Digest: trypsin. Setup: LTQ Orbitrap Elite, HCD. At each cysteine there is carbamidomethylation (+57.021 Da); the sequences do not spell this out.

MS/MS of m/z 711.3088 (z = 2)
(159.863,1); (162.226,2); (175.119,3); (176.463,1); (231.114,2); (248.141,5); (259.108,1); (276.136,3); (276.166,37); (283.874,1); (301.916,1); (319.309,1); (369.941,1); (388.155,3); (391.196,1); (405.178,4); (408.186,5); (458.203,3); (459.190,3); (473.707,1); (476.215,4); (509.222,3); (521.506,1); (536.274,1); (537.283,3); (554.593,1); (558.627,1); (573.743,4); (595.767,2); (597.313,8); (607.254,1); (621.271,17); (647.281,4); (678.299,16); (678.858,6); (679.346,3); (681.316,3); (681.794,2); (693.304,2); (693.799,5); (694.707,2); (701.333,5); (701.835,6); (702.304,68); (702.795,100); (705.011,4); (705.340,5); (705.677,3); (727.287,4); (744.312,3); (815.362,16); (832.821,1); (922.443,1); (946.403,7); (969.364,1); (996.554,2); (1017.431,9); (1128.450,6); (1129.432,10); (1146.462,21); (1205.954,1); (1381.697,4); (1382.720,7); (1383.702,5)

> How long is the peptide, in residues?
12 residues long.

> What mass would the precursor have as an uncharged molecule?
1420.603 Da, where the mass equals 2 times (m/z − 1.00728).

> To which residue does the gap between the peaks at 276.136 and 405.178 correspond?
Subtraction gives 129.042, which matches the residue mass of glutamate (E) (129.043).

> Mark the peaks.
175.119 y1
248.141 a2
259.108 b2-NH3
276.136 b2
276.166 y2
388.155 b3-NH3
391.196 y3
405.178 b3
408.186 y7^2
458.203 b4-H2O
459.190 b4-NH3
473.707 y8^2
476.215 b4
509.222 y9^2
573.743 y10^2
607.254 b5
647.281 y11^2
678.299 y6
702.304 parent-H2O^2
702.795 parent-NH3^2
727.287 b6-NH3
744.312 b6
815.362 y7
946.403 y8
1017.431 y9
1128.450 b10-H2O
1129.432 b10-NH3
1146.462 b10

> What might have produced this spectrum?
QFEAMHGTEDTR (99%)

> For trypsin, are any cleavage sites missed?
No missed cleavages.